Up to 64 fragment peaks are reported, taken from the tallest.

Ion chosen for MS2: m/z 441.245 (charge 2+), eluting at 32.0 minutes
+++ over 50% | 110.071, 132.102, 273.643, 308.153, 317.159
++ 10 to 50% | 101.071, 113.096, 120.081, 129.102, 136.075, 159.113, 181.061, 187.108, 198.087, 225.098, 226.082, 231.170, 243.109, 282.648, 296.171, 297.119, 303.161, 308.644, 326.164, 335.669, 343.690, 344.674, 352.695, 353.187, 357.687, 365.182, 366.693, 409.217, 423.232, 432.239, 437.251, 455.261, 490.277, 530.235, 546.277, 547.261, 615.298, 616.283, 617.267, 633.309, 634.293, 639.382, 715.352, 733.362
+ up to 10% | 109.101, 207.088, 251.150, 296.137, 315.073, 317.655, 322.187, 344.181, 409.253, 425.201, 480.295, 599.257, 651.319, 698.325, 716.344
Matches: {"QNAIHSVL": "confident"}
Mods: none
Formula: C38H64N12O12
Backbone bonds with an ion: 5 of 7
From protein: Sterile alpha motif domain-containing protein 9-like (SAMD9L, Q8IVG5)
Organism: Homo sapiens
Precursor neutral mass: 880.475 Da
Stretches of unproven order: Q1-N2, A3-I4
Assigned peaks: 132.102 = y1, 317.159 = b6-H2O 2+, 110.071 = imm. H, 273.643 = b5-H2O 2+, 634.293 = b6-NH3, 226.082 = b2-NH3, 101.071 = a1, 432.239 = parent-H2O 2+, 409.217 = b4-H2O, 159.113 = SV-CO internal, 547.261 = b5-NH3, 225.098 = b2-H2O, 455.261 = y4, 187.108 = SV internal, 366.693 = b7-H2O 2+, 326.164 = b6 2+, 633.309 = b6-H2O, 231.170 = y2, 297.119 = b3-NH3, 733.362 = b7-NH3, 639.382 = y6, 546.277 = b5-H2O, 282.648 = b5 2+, 437.251 = y4-H2O, 243.109 = b2, 322.187 = AIH internal, 251.150 = IH internal, 296.137 = b3-H2O, 651.319 = b6

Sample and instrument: The sample comes from Homo sapiens. Recorded for this sample: strain: LP-1; material: cell line MHC class I immunopeptides; extract: sequential acetonitrile elution (mix). These are peptides measured without any protease digest. Instrument: Q Exactive (fragmentation by HCD).